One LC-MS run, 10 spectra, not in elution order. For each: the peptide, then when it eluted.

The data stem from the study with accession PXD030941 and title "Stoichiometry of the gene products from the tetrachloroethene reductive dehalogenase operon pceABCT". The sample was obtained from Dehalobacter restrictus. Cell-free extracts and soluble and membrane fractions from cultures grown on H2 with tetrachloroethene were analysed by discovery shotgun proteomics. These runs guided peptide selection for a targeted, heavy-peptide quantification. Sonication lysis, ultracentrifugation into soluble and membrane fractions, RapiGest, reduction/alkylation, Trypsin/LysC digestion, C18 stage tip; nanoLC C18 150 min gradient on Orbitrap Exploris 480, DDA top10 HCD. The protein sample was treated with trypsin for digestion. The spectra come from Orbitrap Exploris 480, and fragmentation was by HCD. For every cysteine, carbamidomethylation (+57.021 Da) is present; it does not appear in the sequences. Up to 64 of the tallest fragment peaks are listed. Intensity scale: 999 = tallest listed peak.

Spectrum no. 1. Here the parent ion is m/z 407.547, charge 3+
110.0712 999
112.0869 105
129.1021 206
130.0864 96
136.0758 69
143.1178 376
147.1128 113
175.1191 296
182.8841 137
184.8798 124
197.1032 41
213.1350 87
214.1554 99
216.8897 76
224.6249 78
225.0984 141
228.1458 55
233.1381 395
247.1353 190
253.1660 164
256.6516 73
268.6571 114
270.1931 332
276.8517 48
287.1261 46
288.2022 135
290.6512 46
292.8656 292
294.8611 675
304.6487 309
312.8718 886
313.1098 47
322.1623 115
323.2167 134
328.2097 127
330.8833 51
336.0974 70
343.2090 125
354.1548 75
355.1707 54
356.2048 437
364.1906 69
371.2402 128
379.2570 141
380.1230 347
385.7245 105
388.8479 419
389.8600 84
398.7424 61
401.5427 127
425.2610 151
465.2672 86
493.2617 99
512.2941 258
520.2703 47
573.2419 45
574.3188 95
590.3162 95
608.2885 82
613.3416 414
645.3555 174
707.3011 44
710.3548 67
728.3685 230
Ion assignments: y1 at 175.1191, y2 at 288.2022, y3 at 425.2610, y3^2 at 213.1350, y4 at 512.2941, y4^2 at 256.6516, y5 at 613.3416, y6 at 728.3685, b2 at 228.1458, b3 at 356.2048, b4 at 493.2617, b4^2 at 247.1353, b5 at 608.2885, b5^2 at 304.6487, b6^2 at 355.1707, y2-H2O at 270.1931, y6-H2O at 710.3548, a3 at 328.2097, a4 at 465.2672, precursor-H2O^3 at 401.5427, imm. H at 110.0712, imm. R-NH3 at 112.0869
Potential peptides:
1. RAQHDTSHIR (0.99)
Eluted at 25.1 min

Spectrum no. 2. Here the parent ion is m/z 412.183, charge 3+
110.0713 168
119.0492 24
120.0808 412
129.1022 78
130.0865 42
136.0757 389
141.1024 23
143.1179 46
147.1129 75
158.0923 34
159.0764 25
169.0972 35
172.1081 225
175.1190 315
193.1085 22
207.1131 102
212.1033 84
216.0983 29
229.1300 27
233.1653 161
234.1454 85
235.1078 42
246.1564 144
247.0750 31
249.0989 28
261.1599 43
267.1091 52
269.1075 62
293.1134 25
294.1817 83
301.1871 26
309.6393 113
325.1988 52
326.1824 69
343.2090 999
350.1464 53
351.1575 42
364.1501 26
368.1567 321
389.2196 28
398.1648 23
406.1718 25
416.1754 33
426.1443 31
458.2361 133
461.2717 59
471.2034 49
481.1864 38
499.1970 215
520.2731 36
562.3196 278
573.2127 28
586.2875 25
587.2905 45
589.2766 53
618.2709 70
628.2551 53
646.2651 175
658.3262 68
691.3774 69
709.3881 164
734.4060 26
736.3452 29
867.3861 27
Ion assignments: y1 at 175.1190, y2 at 246.1564, y3 at 343.2090, y3^2 at 172.1081, y4 at 458.2361, y5 at 589.2766, y6 at 736.3452, y7 at 867.3861, b3 at 368.1567, b4 at 499.1970, b5 at 646.2651, y1-NH3 at 158.0923, y2-NH3 at 229.1300, y3-H2O at 325.1988, y3-NH3 at 326.1824, b3-H2O at 350.1464, b4-H2O at 481.1864, b5-H2O at 628.2551, a4 at 471.2034, a5 at 618.2709, PA-CO internal at 141.1024, PA internal at 169.0972, MD internal at 247.0750, EH-H2O internal at 249.0989, EH internal at 267.1091, HM internal at 269.1075, HMF internal at 416.1754, imm. H at 110.0713, imm. F at 120.0808
Potential peptides:
1. TEHMFMDPAR (0.99)
Eluted at 47.9 min

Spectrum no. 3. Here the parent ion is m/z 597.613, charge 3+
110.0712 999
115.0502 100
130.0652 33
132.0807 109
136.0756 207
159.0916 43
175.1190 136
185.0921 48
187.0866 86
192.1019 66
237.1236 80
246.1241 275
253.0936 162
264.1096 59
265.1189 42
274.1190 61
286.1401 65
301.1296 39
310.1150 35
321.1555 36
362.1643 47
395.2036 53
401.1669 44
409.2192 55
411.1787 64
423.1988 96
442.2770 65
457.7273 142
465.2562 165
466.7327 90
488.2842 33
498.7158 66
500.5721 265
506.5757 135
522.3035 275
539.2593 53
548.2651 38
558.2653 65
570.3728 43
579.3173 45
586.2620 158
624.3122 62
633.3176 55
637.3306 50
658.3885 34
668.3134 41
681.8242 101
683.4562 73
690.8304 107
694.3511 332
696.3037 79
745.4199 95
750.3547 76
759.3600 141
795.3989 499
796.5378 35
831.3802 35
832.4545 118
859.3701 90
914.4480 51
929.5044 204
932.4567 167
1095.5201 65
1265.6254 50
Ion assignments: y1 at 175.1190, y3 at 409.2192, y4 at 522.3035, y5 at 637.3306, y6 at 694.3511, y7 at 795.3989, y8 at 932.4567, y8^2 at 466.7327, y9 at 1095.5201, y9^2 at 548.2651, y11 at 1265.6254, y11^2 at 633.3176, y12^2 at 690.8304, y13^2 at 759.3600, y13^3 at 506.5757, b2 at 274.1190, b3 at 411.1787, b6 at 696.3037, b7 at 859.3701, b8^2 at 498.7158, y2-NH3 at 321.1555, y8-H2O at 914.4480, y8-H2O^2 at 457.7273, y9-H2O^2 at 539.2593, y11-H2O^2 at 624.3122, y12-H2O^2 at 681.8242, y13-H2O^2 at 750.3547, a2 at 246.1241, a6 at 668.3134, a7 at 831.3802, HD internal at 253.0936, DGL internal at 286.1401, YH internal at 301.1296, HDG internal at 310.1150, HDGL internal at 423.1988, imm. H at 110.0712, imm. Y at 136.0756, imm. W at 159.0916
Potential peptides:
1. SWHDGLYHTGDLAYR (0.99)
Looks chimeric with: YTPSSGLLEAR/2 at m/z 597.31, with b2 at 265.1189, y4 at 488.2842, y6 at 658.3885, y7 at 745.4199, y8 at 832.4545, y9 at 929.5044
Eluted at 52.2 min

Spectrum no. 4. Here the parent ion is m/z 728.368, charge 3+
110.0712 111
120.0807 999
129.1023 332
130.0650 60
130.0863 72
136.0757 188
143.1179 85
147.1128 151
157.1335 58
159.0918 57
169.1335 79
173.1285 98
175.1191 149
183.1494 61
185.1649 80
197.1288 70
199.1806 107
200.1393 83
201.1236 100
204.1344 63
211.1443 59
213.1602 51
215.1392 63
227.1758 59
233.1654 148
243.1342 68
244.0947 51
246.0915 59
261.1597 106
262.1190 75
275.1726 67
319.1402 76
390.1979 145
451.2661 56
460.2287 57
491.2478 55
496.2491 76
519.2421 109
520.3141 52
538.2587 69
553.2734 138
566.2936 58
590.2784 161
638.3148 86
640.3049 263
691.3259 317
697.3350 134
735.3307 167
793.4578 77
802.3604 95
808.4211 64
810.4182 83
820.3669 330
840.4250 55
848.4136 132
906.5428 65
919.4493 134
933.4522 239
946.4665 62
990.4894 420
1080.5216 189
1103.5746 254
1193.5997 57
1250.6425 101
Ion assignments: y1 at 147.1128, y3 at 390.1979, y4 at 519.2421, y5 at 590.2784, y6 at 691.3259, y7 at 820.3669, y8 at 933.4522, y9 at 1080.5216, y10 at 1193.5997, b6 at 735.3307, b7 at 848.4136, b8 at 919.4493, b8^2 at 460.2287, b9 at 990.4894, b10 at 1103.5746, b11 at 1250.6425, y1-H2O at 129.1023, y1-NH3 at 130.0863, y7-H2O at 802.3604, LE-CO internal at 215.1392, IF-CO internal at 233.1654, LE internal at 243.1342, EN internal at 244.0947, IF internal at 261.1597, FLET internal at 491.2478, imm. F at 120.0807, imm. Y at 136.0757
Potential peptides:
1. KEGYEQIAAIFLETAENEK (0.99)
Eluted at 72.4 min

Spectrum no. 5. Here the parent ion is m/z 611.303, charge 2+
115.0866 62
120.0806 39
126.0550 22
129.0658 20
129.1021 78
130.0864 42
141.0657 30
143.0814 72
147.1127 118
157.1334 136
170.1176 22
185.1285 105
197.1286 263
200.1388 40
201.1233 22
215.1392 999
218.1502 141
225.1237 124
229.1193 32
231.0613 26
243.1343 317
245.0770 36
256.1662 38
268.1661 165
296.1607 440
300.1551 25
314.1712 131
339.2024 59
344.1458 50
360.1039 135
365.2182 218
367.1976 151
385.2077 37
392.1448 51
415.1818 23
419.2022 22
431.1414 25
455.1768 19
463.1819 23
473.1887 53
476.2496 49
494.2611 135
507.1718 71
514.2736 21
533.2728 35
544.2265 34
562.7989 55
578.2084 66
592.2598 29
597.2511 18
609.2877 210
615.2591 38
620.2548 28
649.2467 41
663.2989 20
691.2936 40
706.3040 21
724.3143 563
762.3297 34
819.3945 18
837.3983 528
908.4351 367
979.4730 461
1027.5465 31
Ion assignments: y1 at 147.1127, y2 at 218.1502, y3 at 365.2182, y4 at 494.2611, y5 at 609.2877, y6 at 724.3143, y7 at 837.3983, y7^2 at 419.2022, y8 at 908.4351, y9 at 979.4730, b2 at 243.1343, b3 at 314.1712, b4 at 385.2077, y1-H2O at 129.1021, y1-NH3 at 130.0864, y2-H2O at 200.1388, y2-NH3 at 201.1233, y4-H2O at 476.2496, y5-NH3 at 592.2598, y6-H2O at 706.3040, y7-H2O at 819.3945, b2-H2O at 225.1237, b3-H2O at 296.1607, b4-H2O at 367.1976, a2 at 215.1392, AA-CO internal at 115.0866, AA internal at 143.0814, LA-CO internal at 157.1334, LA internal at 185.1285, LD internal at 229.1193, DD internal at 231.0613, DE internal at 245.0770, LAA internal at 256.1662, ALD internal at 300.1551, LDD internal at 344.1458, DDE internal at 360.1039, DEF internal at 392.1448, ALDD internal at 415.1818, DEFA internal at 463.1819, LDDE internal at 473.1887, DDEF internal at 507.1718, imm. F at 120.0806
Potential peptides:
1. ELAALDDEFAK (0.99)
Eluted at 58.1 min

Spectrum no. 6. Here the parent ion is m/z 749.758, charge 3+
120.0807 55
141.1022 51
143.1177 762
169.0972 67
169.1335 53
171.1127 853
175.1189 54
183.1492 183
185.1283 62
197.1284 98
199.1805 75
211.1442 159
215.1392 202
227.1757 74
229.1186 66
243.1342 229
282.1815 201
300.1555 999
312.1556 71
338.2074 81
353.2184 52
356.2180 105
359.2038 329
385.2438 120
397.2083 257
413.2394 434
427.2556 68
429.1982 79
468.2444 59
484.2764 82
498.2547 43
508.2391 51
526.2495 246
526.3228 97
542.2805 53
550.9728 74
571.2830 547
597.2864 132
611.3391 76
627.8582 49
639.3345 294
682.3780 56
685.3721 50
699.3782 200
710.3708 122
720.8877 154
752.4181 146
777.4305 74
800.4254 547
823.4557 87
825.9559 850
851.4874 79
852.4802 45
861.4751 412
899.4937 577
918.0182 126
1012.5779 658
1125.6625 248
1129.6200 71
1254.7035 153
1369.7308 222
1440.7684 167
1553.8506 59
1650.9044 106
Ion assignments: y1 at 175.1189, y3 at 359.2038, y5 at 571.2830, y6 at 699.3782, y7 at 800.4254, y8 at 899.4937, y9 at 1012.5779, y10 at 1125.6625, y11 at 1254.7035, y11^2 at 627.8582, y12 at 1369.7308, y12^2 at 685.3721, y13 at 1440.7684, y13^2 at 720.8877, y14 at 1553.8506, y14^2 at 777.4305, y15 at 1650.9044, y15^2 at 825.9559, y16^2 at 861.4751, y17^2 at 918.0182, b2 at 171.1127, b3 at 300.1555, b4 at 413.2394, b5 at 526.3228, a2 at 143.1177, a4 at 385.2438, AP-CO internal at 141.1022, AP internal at 169.0972, PL-CO internal at 183.1492, IA internal at 185.1283, II-CO internal at 199.1805, PL internal at 211.1442, EI-CO internal at 215.1392, II internal at 227.1757, VE internal at 229.1186, EI internal at 243.1342, IAP internal at 282.1815, EII-H2O internal at 338.2074, APLA internal at 353.2184, EII internal at 356.2180, PLAD internal at 397.2083, EIIA internal at 427.2556, LADE internal at 429.1982, PLADE internal at 526.2495, PLADEI internal at 639.3345
Potential peptides:
1. AVEIIAPLADEIIVTKPDSPR (0.99)
Eluted at 70.0 min

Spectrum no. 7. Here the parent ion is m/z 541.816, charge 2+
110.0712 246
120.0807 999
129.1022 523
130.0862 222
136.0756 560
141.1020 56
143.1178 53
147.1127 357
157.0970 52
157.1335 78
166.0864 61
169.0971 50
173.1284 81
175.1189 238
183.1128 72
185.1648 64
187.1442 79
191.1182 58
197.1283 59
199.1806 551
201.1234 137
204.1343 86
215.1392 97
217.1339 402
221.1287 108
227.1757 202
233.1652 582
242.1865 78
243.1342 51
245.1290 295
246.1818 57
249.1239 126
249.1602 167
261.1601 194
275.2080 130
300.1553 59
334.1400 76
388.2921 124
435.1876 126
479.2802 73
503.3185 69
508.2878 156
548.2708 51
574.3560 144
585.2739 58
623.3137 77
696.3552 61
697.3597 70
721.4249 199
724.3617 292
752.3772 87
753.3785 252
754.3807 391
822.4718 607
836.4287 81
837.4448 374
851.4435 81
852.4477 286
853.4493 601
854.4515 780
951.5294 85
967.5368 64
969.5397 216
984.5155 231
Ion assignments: y1 at 147.1127, y2 at 275.2080, y3 at 388.2921, y4 at 503.3185, y5 at 574.3560, y6 at 721.4249, y7 at 822.4718, y8 at 969.5397, b2 at 261.1601, y1-H2O at 129.1022, y1-NH3 at 130.0862, y8-H2O at 951.5294, a2 at 233.1652, ADL internal at 300.1553, FAD internal at 334.1400, TFAD internal at 435.1876, imm. F at 120.0807
Potential peptides:
1. IFTFADLKK (0.99)
Eluted at 57.9 min

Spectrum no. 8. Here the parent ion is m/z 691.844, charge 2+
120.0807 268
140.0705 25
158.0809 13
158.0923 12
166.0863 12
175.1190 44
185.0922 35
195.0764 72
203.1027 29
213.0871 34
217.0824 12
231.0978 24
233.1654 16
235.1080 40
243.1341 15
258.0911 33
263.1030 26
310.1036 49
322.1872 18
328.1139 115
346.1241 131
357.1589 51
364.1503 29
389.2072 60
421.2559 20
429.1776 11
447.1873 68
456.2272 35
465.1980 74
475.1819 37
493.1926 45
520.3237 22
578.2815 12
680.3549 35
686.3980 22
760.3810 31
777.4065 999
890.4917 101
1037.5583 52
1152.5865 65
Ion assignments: y1 at 175.1190, y2 at 322.1872, y3 at 421.2559, y4 at 520.3237, y5 at 680.3549, y6 at 777.4065, y6^2 at 389.2072, y7 at 890.4917, y8 at 1037.5583, y9 at 1152.5865, b2 at 231.0978, b3 at 346.1241, b4 at 493.1926, y1-NH3 at 158.0923, y6-NH3 at 760.3810, b2-H2O at 213.0871, b3-H2O at 328.1139, b4-H2O at 475.1819, a2 at 203.1027, a4 at 465.1980, TD internal at 217.0824, DF-CO internal at 235.1080, PC internal at 258.0911, DF internal at 263.1030, PCV internal at 357.1589, TDF internal at 364.1503, PCVV internal at 456.2272, imm. F at 120.0807
Potential peptides:
1. ETDFIPCVVFR (0.99)
Eluted at 69.6 min

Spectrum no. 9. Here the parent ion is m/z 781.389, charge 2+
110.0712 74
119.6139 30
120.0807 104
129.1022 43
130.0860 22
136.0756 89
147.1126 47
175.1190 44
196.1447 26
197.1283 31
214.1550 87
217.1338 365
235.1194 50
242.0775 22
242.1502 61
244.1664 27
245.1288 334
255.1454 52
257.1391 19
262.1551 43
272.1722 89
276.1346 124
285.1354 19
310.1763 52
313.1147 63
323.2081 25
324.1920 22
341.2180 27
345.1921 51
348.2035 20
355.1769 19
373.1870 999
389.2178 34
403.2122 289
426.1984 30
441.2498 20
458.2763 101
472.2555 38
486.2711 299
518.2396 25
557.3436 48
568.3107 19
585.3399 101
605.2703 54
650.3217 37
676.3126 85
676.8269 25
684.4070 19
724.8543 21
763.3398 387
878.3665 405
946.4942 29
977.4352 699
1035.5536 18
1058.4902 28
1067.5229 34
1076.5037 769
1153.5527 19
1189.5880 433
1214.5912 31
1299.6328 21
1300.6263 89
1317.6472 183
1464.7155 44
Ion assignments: y1 at 175.1190, y2 at 272.1722, y3 at 403.2122, y4 at 518.2396, y5 at 605.2703, y6 at 676.3126, y7 at 763.3398, y8 at 878.3665, y9 at 977.4352, y10 at 1076.5037, y11 at 1189.5880, y12 at 1317.6472, y13 at 1464.7155, b2 at 245.1288, b3 at 373.1870, b4 at 486.2711, b5 at 585.3399, b6 at 684.4070, y2-NH3 at 255.1454, y10-H2O at 1058.4902, y12-H2O at 1299.6328, y12-NH3 at 1300.6263, y12-H2O^2 at 650.3217, b3-H2O at 355.1769, b5-NH3 at 568.3107, a2 at 217.1338, a3 at 345.1921, a4 at 458.2763, a5 at 557.3436, QI-CO internal at 214.1550, QI internal at 242.1502, FQ internal at 276.1346, QIV internal at 341.2180, FQI internal at 389.2178, imm. F at 120.0807
Potential peptides:
1. PFQIVVDSASDMPR (0.99)
Eluted at 61.9 min

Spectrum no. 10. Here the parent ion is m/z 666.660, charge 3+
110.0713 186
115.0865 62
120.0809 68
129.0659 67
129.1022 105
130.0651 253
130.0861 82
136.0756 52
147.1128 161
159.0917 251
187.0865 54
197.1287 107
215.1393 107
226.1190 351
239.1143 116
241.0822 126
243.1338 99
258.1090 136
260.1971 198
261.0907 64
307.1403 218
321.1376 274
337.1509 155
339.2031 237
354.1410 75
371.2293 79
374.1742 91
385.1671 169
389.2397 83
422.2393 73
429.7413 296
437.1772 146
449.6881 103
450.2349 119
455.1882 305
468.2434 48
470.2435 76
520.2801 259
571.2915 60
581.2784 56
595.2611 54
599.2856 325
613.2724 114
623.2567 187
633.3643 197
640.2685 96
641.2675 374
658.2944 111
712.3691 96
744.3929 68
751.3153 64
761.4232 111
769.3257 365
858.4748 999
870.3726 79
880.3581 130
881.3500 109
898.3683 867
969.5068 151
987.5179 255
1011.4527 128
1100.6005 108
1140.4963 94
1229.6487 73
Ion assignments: y1 at 147.1128, y2 at 260.1971, y3 at 389.2397, y4 at 520.2801, y5 at 633.3643, y6 at 761.4232, y7 at 858.4748, y7^2 at 429.7413, y8 at 987.5179, y9 at 1100.6005, y10 at 1229.6487, b2 at 239.1143, b3 at 354.1410, b4 at 455.1882, b5 at 641.2675, b5^2 at 321.1376, b6 at 769.3257, b6^2 at 385.1671, b7 at 898.3683, b7^2 at 449.6881, b8 at 1011.4527, b9 at 1140.4963, y1-H2O at 129.1022, y1-NH3 at 130.0861, y3-H2O at 371.2293, y6-NH3 at 744.3929, y8-H2O at 969.5068, b4-H2O at 437.1772, b5-H2O at 623.2567, b6-H2O at 751.3153, b7-H2O at 880.3581, b7-NH3 at 881.3500, a5 at 613.2724, a7 at 870.3726, EI-CO internal at 215.1393, PQ internal at 226.1190, EI internal at 243.1338, QE internal at 258.1090, ME internal at 261.0907, PQI internal at 339.2031, IME internal at 374.1742, IEPQ internal at 468.2434, PQIM internal at 470.2435, PQIME internal at 599.2856, PQIMEI internal at 712.3691, imm. H at 110.0713, imm. W at 159.0917
Potential peptides:
1. HTDTWQEIEPQIMEIK (0.99)
Eluted at 64.1 min